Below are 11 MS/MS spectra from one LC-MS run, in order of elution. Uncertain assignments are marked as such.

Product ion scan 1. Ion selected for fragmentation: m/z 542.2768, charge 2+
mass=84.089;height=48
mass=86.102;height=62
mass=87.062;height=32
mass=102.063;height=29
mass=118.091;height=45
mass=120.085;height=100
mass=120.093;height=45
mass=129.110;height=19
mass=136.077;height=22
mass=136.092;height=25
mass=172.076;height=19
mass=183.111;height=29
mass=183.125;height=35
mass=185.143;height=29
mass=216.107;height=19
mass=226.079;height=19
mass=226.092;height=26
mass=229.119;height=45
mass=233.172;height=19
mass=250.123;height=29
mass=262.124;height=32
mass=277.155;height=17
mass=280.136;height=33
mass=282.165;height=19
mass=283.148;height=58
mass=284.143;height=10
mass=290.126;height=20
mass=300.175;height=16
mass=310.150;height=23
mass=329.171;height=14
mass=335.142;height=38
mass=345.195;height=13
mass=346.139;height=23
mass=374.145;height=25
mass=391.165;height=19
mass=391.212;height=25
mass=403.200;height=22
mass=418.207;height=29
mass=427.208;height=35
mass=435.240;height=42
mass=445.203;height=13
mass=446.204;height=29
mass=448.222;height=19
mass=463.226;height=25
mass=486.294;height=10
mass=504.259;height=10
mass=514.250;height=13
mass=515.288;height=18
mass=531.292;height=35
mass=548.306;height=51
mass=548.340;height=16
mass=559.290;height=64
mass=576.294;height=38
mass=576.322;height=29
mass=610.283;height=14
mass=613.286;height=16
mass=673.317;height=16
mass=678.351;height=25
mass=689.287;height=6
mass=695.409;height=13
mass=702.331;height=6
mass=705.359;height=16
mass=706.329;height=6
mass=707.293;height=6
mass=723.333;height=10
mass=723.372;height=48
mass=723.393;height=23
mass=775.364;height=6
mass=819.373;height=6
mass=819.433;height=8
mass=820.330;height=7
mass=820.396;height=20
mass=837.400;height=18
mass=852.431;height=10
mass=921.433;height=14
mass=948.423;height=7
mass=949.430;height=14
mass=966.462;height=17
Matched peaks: 118.091 -> y1 +V, 300.175 -> b3 +KGN, 463.226 -> b4 +Y, 576.322 -> b5 +L, 723.372 -> b6 +F, 837.400 -> b7 +N, 966.462 -> b8 +E, 229.119 -> y2-H2O, 282.165 -> b3-H2O, 283.148 -> b3-NH3, 445.203 -> b4-H2O, 446.204 -> b4-NH3, 559.290 -> b5-NH3, 280.136 -> b5-NH3++, 705.359 -> b6-H2O, 706.329 -> b6-NH3, 819.433 -> b7-H2O, 820.396 -> b7-NH3, 948.423 -> b8-H2O, 949.430 -> b8-NH3, 391.165 -> internal FNE, 448.222 -> internal GNYL, 136.077 -> imm Y
Candidates:
  KGNYLFNEV - confident
Order not shown by the fragments: K1-N3

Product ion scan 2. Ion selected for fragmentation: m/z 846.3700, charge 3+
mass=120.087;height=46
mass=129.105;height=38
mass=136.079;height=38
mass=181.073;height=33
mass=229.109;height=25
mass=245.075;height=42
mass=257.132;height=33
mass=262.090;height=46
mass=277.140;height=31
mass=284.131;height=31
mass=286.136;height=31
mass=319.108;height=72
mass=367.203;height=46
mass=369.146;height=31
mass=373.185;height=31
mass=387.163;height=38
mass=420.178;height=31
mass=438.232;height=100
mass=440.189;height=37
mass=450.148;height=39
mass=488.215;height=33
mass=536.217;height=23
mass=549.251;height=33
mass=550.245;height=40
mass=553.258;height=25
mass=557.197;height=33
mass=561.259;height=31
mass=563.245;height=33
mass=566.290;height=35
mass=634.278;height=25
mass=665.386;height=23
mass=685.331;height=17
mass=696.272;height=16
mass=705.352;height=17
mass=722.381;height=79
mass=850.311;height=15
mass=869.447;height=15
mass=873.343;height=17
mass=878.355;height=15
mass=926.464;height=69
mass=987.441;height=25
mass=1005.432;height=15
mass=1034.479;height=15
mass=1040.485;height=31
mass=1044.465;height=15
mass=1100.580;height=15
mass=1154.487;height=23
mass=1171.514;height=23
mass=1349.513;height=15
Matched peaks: 367.203 -> y3 +GYK, 438.232 -> y4 +A, 566.290 -> y5 +Q, 665.386 -> y6 +V, 722.381 -> y7 +G, 869.447 -> y8 +F, 926.464 -> y9 +G, 1040.485 -> y10 +N, 1171.514 -> y11 +M, 1044.465 -> y21++, 262.090 -> b2 +NM[+15.9949], 319.108 -> b3 +G, 450.148 -> b4 +M, 563.245 -> b5 +I, 634.278 -> b6 +A, 129.105 -> y1-H2O, 549.251 -> y5-NH3, 705.352 -> y7-NH3, 1154.487 -> y11-NH3, 1349.513 -> b14-NH3, 373.185 -> internal GMIA, 387.163 -> internal TNNG, 136.079 -> imm Y
Candidates:
  NM[+15.9949]GMIASSTTNNGAMNGFGVQAGYK - fairly confident
From protein: HopQ (hopQ, Q3KRW1); Order not shown by the fragments: N1-M2, S7-A14, G23-K25

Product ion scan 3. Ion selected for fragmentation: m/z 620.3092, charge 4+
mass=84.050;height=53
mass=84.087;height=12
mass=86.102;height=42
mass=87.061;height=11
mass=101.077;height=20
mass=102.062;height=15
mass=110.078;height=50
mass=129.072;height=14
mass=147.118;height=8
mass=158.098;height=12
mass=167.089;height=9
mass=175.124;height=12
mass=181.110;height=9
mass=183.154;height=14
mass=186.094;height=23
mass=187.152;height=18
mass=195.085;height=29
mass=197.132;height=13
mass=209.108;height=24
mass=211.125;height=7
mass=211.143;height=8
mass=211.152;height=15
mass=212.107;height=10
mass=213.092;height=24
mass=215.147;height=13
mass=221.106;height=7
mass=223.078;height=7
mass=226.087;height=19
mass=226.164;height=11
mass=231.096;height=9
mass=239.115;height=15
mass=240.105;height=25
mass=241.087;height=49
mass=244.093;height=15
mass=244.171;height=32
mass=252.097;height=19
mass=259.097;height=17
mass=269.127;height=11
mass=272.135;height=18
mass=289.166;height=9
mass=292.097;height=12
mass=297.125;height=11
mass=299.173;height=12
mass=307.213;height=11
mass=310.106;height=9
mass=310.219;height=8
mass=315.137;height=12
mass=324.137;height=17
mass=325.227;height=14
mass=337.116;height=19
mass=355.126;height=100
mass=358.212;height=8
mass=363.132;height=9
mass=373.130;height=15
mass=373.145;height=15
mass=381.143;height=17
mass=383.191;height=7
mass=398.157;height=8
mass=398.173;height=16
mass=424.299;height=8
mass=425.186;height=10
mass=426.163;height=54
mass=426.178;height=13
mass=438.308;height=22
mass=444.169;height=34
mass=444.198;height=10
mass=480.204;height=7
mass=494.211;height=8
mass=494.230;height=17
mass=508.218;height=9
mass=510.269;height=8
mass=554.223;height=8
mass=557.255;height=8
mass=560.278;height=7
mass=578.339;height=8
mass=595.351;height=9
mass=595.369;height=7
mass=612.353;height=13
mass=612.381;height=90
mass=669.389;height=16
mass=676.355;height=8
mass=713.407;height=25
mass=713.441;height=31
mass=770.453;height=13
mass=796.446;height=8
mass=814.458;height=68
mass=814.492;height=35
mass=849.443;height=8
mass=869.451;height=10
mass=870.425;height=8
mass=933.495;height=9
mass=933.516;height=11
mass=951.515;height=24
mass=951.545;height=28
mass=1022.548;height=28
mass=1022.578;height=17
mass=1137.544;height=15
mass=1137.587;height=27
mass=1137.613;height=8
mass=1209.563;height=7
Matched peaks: 175.124 -> y1 +R, 289.166 -> y2 +N, 612.381 -> y5 +PLI, 713.441 -> y6 +T, 814.492 -> y7 +T, 951.545 -> y8 +H, 1022.578 -> y9 +A, 1137.613 -> y10 +D, 676.355 -> y12++ +TI, 259.097 -> b2 +EE, 373.130 -> b3 +N, 444.169 -> b4 +A, 557.255 -> b5 +I, 158.098 -> y1-NH3, 272.135 -> y2-NH3, 595.351 -> y5-NH3, 796.446 -> y7-H2O, 933.516 -> y8-H2O, 560.278 -> y10-H2O++, 241.087 -> b2-H2O, 355.126 -> b3-H2O, 426.163 -> b4-H2O, 231.096 -> a2, 297.125 -> internal ENA-H2O, 299.173 -> internal NAI, 315.137 -> internal ENA, 324.137 -> internal DAH, 425.186 -> internal DAHT
Candidates:
  EENAIQQENATIDAHTTPLINR - confident
Order not shown by the fragments: Q6-A10, T11-I12, P18-I20
Likely also present: KPVIVC[+57.0215]GDLNVAHNEIDLENPK [z=4] - 244.171 -> y2, 325.227 -> b3, 358.212 -> y3, 438.308 -> b4, 869.451 -> b8

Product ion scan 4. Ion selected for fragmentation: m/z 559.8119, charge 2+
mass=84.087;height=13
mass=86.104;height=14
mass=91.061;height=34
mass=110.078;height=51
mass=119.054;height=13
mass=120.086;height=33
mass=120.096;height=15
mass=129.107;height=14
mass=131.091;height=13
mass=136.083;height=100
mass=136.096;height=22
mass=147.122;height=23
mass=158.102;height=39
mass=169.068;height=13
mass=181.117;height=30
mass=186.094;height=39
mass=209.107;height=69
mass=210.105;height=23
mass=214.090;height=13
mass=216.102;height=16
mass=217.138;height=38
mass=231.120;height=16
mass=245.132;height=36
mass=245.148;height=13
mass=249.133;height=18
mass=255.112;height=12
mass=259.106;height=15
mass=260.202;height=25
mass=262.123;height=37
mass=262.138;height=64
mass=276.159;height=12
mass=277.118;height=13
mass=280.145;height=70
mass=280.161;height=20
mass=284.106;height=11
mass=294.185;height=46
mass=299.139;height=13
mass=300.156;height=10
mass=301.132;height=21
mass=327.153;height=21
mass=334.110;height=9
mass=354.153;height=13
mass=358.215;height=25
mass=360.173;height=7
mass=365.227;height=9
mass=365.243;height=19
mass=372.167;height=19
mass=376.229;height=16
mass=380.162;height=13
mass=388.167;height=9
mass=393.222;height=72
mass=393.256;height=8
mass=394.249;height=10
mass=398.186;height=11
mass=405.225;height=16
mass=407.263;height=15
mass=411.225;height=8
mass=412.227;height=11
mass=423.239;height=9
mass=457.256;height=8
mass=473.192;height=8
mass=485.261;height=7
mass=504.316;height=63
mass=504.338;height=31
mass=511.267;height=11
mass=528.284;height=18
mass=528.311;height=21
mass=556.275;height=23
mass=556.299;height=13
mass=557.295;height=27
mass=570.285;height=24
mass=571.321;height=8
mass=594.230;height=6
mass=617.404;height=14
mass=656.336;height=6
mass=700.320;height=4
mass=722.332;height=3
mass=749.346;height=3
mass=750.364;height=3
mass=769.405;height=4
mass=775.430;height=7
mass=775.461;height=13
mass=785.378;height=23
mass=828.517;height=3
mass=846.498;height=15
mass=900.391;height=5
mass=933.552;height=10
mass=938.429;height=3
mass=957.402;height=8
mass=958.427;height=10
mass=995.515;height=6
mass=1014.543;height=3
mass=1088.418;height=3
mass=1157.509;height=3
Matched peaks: 260.202 -> y2 +LK, 407.263 -> y3 +F, 504.316 -> y4 +P, 617.404 -> y5 +I, 775.461 -> y7 +GT, 846.498 -> y8 +A, 933.552 -> y9 +S, 186.094 -> b2 +NA, 828.517 -> y8-H2O, 255.112 -> b3-H2O, 245.132 -> a3
Candidates:
  NASAGTIPFLK - fairly confident
From protein: Ribonucleoside-diphosphate reductase subunit alpha (nrdA, P55982); Order not shown by the fragments: N1-A2, G5-T6, L10-K11
Likely also present: HAALYYGDSQFEFK [z=3] - 209.107 -> b2, 280.145 -> b3, 294.185 -> y2, 393.222 -> b4, 570.285 -> y4, 785.378 -> y6

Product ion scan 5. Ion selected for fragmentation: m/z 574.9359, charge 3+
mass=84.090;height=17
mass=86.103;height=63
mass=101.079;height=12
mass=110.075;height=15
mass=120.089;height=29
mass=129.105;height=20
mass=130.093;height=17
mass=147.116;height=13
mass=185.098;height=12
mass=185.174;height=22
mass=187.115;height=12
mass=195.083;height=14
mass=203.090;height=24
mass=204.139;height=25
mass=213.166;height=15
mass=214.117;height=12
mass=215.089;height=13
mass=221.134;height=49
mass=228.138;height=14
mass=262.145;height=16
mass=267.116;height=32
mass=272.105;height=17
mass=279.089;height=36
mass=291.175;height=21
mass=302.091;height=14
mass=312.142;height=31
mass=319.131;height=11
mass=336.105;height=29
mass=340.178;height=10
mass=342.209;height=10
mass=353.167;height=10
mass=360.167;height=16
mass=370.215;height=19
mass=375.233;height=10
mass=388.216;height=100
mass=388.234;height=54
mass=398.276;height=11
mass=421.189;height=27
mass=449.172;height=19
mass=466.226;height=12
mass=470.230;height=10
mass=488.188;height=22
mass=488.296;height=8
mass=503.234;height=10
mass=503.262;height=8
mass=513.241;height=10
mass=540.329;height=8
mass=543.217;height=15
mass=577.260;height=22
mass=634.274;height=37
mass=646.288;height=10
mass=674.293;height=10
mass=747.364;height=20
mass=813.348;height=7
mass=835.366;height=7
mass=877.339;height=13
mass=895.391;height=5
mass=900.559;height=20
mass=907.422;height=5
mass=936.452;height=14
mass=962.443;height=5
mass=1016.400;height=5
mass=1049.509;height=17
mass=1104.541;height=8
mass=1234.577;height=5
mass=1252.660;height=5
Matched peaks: 147.116 -> y1 +K, 204.139 -> y2 +G, 291.175 -> y3 +S, 388.216 -> y4 +P, 503.234 -> y5 +D, 634.274 -> y6 +M, 747.364 -> y7 +I, 279.089 -> b2 +M[+15.9949]M, 336.105 -> b3 +G, 449.172 -> b4 +L, 577.260 -> b5 +Q, 877.339 -> b8 +NAD, 129.105 -> y1-H2O, 187.115 -> y2-NH3, 370.215 -> y4-H2O, 215.089 -> b2-CH4SO, 272.105 -> b3-CH4SO, 513.241 -> b5-CH4SO, 813.348 -> b8-CH4SO, 421.189 -> a4
Candidates:
  M[+15.9949]MGLQNADVIMDPSGK - tentative
  MM[+15.9949]GLQNADVIMDPSGK - tentative
From protein: Iron-sulfur cluster carrier protein (mrp, Q9ZMM5)

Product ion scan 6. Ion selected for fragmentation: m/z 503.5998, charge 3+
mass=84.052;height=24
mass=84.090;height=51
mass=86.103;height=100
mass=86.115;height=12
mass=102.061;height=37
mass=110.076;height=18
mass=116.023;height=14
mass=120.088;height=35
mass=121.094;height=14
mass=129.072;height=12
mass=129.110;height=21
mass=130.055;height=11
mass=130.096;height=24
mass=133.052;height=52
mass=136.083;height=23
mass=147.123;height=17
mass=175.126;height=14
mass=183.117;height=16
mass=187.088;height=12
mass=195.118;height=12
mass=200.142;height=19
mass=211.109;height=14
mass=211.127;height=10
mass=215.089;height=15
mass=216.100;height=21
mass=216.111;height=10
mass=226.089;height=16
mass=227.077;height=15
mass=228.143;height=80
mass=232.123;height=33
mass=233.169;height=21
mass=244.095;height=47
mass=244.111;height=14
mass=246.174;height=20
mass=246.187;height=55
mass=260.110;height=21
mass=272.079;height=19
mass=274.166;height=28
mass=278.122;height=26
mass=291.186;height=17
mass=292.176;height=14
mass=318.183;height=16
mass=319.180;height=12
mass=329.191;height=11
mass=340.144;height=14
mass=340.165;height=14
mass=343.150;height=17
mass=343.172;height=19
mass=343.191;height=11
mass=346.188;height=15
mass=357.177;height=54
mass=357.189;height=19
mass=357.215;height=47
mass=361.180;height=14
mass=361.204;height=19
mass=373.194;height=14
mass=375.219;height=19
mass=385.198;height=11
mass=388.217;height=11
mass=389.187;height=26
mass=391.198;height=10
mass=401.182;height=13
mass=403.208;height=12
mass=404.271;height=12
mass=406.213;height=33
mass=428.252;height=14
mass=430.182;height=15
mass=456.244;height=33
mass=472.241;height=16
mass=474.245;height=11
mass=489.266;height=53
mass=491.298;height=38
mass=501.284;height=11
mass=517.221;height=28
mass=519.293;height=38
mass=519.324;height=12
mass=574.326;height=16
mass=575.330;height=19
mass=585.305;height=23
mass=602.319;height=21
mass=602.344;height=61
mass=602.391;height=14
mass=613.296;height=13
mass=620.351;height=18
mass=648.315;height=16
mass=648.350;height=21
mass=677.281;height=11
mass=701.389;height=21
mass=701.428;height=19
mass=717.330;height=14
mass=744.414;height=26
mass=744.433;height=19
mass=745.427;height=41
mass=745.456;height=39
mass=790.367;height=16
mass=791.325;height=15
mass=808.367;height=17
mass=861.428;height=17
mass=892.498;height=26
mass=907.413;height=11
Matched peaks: 246.187 -> y2 +VK, 375.219 -> y3 +E, 489.266 -> y4 +N, 602.344 -> y5 +L, 701.428 -> y6 +V, 861.428 -> y7 +C[+57.0215], 292.176 -> b2 +KY, 406.213 -> b3 +N, 519.293 -> b4 +I, 648.350 -> b5 +E, 808.367 -> b6 +C[+57.0215], 907.413 -> b7 +V, 357.215 -> y3-H2O, 472.241 -> y4-NH3, 585.305 -> y5-NH3, 274.166 -> b2-H2O, 389.187 -> b3-NH3, 501.284 -> b4-H2O, 790.367 -> b6-H2O, 791.325 -> b6-NH3, 491.298 -> a4, 357.177 -> internal NIE, 373.194 -> internal C[+57.0215]VL, 391.198 -> internal YNI, 456.244 -> internal VLNE
Candidates:
  KYNIEC[+57.0215]VLNEVK - confident
From protein: Probable dual-specificity RNA methyltransferase RlmN (rlmN, A0A1A9HGH0); Order not shown by the fragments: K1-Y2, V11-K12

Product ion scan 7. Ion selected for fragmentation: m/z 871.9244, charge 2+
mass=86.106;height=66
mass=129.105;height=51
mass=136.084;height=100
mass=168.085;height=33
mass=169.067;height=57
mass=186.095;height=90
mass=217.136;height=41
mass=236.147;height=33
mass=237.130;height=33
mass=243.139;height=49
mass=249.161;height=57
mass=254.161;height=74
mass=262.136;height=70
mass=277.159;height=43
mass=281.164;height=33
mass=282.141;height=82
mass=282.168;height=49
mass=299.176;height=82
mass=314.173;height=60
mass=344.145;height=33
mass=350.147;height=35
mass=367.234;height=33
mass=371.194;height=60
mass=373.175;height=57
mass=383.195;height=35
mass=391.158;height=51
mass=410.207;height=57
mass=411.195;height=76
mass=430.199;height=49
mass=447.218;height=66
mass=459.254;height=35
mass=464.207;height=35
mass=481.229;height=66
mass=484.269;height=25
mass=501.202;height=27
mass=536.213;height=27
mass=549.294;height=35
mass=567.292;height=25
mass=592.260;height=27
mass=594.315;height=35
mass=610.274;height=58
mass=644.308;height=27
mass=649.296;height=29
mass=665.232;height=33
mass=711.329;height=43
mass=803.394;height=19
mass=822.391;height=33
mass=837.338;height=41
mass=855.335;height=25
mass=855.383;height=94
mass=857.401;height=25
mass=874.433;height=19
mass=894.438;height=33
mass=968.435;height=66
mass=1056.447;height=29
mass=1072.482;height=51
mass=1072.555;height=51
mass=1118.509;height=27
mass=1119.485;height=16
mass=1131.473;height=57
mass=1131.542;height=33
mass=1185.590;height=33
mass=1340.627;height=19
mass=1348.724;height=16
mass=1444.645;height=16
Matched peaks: 262.136 -> y2 +DK, 447.218 -> y4 +GQ, 610.274 -> y5 +Y, 711.329 -> y6 +T, 855.383 -> y8 +GS, 968.435 -> y9 +L, 1131.542 -> y10 +Y, 1444.645 -> y13 +EAI, 299.176 -> b3 +QGI, 129.105 -> y1-H2O, 373.175 -> y3-NH3, 430.199 -> y4-NH3, 592.260 -> y5-H2O, 169.067 -> b2-NH3, 281.164 -> b3-H2O, 282.141 -> b3-NH3, 410.207 -> b4-H2O, 411.195 -> b4-NH3, 481.229 -> b5-H2O, 594.315 -> b6-H2O, 314.173 -> internal IEA, 371.194 -> internal GIEA
Candidates:
  QGIEAIYLGSTYGQDK - confident
From protein: UDP-N-acetylglucosamine--N-acetylmuramyl-(pentapeptide) pyrophosphoryl-undecaprenol N-acetylglucosamine transferase (murG, O25770); Order not shown by the fragments: Q1-I3, E4-I6, G9-S10, G13-Q14, D15-K16

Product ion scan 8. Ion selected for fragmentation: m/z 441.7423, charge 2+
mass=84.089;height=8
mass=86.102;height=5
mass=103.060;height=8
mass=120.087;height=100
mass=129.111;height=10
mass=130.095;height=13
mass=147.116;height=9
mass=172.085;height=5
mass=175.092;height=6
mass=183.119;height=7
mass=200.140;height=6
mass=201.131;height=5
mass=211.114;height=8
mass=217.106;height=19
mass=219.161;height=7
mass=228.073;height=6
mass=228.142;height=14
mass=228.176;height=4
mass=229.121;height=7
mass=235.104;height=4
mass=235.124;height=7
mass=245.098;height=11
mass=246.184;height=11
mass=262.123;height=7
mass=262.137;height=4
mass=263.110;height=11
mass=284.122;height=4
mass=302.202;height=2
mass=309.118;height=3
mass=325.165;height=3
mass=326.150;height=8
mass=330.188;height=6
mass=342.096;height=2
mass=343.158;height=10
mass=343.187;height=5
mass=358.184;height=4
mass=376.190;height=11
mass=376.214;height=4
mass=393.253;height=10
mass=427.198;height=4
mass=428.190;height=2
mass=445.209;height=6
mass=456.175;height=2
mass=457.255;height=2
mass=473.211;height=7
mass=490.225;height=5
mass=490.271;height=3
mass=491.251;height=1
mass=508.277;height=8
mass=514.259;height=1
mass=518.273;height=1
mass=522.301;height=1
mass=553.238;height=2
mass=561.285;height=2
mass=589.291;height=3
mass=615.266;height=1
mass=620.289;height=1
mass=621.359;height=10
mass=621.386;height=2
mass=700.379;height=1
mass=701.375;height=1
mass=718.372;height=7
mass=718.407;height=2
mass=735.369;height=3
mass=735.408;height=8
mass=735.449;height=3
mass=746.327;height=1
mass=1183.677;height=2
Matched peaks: 147.116 -> y1 +K, 246.184 -> y2 +V, 393.253 -> y3 +F, 508.277 -> y4 +D, 621.359 -> y5 +L, 735.408 -> y6 +N, 262.123 -> b2 +FN, 490.225 -> b4 +LD, 228.176 -> y2-H2O, 376.214 -> y3-NH3, 490.271 -> y4-H2O, 491.251 -> y4-NH3, 245.098 -> b2-NH3, 358.184 -> b3-NH3, 473.211 -> b4-NH3, 620.289 -> b5-NH3, 718.372 -> b6-H2O, 343.158 -> internal NLD, 376.190 -> internal LDF
Candidates:
  FNLDFVK - confident
Order not shown by the fragments: none

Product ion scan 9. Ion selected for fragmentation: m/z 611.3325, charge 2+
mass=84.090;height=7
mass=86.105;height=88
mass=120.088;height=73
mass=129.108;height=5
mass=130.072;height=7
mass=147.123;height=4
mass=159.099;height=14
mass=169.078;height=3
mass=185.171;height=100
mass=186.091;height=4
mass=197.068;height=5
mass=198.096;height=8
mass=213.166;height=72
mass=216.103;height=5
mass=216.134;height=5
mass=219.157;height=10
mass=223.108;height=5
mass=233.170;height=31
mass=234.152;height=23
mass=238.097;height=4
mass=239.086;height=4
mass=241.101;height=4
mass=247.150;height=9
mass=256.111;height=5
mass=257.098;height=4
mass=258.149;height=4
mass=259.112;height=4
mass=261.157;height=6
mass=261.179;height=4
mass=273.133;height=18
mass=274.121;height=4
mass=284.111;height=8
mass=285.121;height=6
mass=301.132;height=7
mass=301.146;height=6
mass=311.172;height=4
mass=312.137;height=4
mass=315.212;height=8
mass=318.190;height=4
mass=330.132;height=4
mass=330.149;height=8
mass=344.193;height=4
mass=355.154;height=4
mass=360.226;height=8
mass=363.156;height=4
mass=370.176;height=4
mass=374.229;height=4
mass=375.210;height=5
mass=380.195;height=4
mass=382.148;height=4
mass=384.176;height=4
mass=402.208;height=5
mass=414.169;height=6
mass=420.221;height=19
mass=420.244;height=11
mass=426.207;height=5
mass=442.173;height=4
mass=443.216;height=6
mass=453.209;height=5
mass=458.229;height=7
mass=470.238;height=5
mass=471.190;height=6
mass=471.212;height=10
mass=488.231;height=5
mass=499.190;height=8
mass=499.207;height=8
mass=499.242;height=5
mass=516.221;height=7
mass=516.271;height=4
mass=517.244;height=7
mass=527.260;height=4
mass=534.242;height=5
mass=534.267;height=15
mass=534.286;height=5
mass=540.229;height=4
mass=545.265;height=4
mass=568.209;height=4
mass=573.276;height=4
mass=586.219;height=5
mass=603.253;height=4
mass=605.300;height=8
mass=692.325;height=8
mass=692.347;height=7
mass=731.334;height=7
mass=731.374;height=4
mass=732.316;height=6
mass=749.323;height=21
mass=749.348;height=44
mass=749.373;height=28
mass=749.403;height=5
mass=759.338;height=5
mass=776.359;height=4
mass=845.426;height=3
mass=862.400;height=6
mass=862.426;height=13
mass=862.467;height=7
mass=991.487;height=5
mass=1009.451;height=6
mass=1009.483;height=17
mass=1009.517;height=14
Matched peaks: 234.152 -> y2 +SK, 420.221 -> y3 +W, 534.267 -> y4 +N, 605.300 -> y5 +A, 692.347 -> y6 +S, 749.348 -> y7 +G, 862.426 -> y8 +L, 1009.517 -> y9 +F, 213.166 -> b2 +IV, 360.226 -> b3 +F, 216.134 -> y2-H2O, 402.208 -> y3-H2O, 516.271 -> y4-H2O, 517.244 -> y4-NH3, 731.334 -> y7-H2O, 732.316 -> y7-NH3, 845.426 -> y8-NH3, 991.487 -> y9-H2O, 185.171 -> a2
Candidates:
  IVFLGSANWSK - confident
Order not shown by the fragments: I1-V2, S10-K11

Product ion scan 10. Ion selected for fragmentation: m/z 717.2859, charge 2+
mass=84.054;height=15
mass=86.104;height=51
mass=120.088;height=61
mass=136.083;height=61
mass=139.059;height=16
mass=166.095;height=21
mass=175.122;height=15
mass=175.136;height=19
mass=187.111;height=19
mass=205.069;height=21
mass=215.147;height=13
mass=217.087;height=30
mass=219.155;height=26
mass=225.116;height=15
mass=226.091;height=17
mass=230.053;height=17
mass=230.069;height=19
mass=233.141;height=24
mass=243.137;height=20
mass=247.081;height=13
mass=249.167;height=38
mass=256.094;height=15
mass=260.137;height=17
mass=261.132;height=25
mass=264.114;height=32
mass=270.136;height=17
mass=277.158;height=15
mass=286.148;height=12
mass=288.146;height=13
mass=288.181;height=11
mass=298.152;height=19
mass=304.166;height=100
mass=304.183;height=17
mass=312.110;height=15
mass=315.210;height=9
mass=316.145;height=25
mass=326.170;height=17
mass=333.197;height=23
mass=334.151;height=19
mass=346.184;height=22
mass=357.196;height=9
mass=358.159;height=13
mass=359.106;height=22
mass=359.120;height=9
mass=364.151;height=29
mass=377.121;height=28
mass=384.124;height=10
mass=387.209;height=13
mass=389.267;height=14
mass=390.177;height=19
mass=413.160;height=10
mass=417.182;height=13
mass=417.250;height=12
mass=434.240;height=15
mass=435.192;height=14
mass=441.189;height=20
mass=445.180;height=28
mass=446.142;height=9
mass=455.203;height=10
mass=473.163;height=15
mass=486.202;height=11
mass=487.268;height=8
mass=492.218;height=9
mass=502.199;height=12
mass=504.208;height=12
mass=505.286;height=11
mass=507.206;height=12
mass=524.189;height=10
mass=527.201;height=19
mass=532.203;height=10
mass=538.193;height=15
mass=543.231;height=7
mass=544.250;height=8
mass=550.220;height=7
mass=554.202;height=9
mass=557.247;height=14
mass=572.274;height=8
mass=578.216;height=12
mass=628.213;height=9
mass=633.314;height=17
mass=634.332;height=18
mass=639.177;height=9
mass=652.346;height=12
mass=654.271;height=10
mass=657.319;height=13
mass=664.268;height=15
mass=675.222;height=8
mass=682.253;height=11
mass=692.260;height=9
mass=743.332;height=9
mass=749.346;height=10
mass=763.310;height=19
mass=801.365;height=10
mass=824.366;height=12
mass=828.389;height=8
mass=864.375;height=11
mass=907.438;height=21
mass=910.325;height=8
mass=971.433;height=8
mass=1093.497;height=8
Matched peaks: 377.121 -> b3 +C[+57.0215]SE, 524.189 -> b4 +F, 682.253 -> b6 +AS, 247.081 -> y2-NH3, 230.053 -> b2-H2O, 359.106 -> b3-H2O, 763.310 -> b7-H2O, 910.325 -> b8-H2O
Candidates:
  C[+57.0215]SEFASVM[+15.9949]IENM - fairly confident
From protein: Isocitrate dehydrogenase [NADP] (icd, P56063); Order not shown by the fragments: C1-E3, A5-S6, V7-M12

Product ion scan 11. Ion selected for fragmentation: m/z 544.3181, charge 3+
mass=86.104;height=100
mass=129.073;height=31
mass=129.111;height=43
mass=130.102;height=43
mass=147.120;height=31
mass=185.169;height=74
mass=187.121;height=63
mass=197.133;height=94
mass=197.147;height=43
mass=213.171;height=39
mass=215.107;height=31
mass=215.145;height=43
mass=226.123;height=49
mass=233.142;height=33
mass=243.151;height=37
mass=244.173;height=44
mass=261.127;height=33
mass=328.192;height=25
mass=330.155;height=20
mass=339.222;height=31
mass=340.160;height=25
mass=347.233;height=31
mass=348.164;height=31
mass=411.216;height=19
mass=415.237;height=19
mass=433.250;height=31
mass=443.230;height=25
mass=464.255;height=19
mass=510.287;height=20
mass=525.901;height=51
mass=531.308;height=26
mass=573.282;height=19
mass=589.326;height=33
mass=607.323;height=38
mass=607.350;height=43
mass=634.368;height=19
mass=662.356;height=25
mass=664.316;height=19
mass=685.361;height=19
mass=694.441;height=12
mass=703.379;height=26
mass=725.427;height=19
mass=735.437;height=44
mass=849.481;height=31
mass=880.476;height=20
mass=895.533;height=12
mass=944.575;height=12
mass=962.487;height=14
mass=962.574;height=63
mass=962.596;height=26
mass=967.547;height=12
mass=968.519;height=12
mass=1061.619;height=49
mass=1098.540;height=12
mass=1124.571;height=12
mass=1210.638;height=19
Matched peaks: 347.233 -> y3 +SIK, 510.287 -> y4 +Y, 607.350 -> y5 +P, 735.437 -> y6 +K, 849.481 -> y7 +N, 962.574 -> y8 +L, 1061.619 -> y9 +V, 531.308 -> y9++, 589.326 -> y5-H2O, 944.575 -> y8-H2O, 340.160 -> b3-H2O, 634.368 -> b11-NH3++, 215.145 -> a2, 330.155 -> a3
Candidates:
  EIDVIVLNKPYSIK - confident
Order not shown by the fragments: E1-I5, S12-K14

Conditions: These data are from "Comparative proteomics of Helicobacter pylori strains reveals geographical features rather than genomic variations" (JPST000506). Conditions of this sample: organism: Helicobacter pylori. The digest was prepared with trypsin.